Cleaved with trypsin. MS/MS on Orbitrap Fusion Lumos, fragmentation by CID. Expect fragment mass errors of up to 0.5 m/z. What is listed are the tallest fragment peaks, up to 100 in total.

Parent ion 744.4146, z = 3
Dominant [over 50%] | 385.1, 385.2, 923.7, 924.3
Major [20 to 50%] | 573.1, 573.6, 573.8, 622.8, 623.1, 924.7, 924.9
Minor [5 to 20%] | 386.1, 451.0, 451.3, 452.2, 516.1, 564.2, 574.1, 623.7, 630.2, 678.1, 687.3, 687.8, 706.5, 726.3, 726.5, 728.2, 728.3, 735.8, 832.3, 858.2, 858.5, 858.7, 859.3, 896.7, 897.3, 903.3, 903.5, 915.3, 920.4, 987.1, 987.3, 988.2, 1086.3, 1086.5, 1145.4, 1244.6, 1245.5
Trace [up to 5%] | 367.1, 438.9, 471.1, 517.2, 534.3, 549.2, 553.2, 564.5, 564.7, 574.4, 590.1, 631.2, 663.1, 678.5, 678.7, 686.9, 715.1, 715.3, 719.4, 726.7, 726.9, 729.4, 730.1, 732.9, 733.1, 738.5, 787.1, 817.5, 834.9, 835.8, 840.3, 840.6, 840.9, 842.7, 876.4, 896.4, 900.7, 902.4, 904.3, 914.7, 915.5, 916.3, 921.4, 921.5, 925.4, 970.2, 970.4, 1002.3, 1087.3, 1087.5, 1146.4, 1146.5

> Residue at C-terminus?
Arginine, i.e. R.

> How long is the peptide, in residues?
Residues: 16.

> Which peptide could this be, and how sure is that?
#1 (+304.21)-TLAEIAK(+114.03)VELDNMPLR, 0.90

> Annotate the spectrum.
| m/z | ion |
|---|---|
| 385.2 | y3 |
| 516.1 | y4 |
| 630.2 | y5 |
| 987.1 | y8 |
| 1086.5 | y9 |
| 590.1 | b3 |
| 719.4 | b4 |
| 832.3 | b5 |
| 903.3 | b6 |
| 1145.4 | b7 |
| 573.1 | b7 2+ |
| 1244.6 | b8 |
| 622.8 | b8 2+ |
| 687.3 | b9 2+ |
| 858.7 | b12 2+ |
| 924.3 | b13 2+ |
| 915.3 | b13-NH3 2+ or b13-H2O 2+ |
| 386.1 | y3 isotope |
| 517.2 | y4 isotope |
| 631.2 | y5 isotope |
| 1087.3 | y9 isotope |
| 1146.4 | b7 isotope |
| 1245.5 | b8 isotope |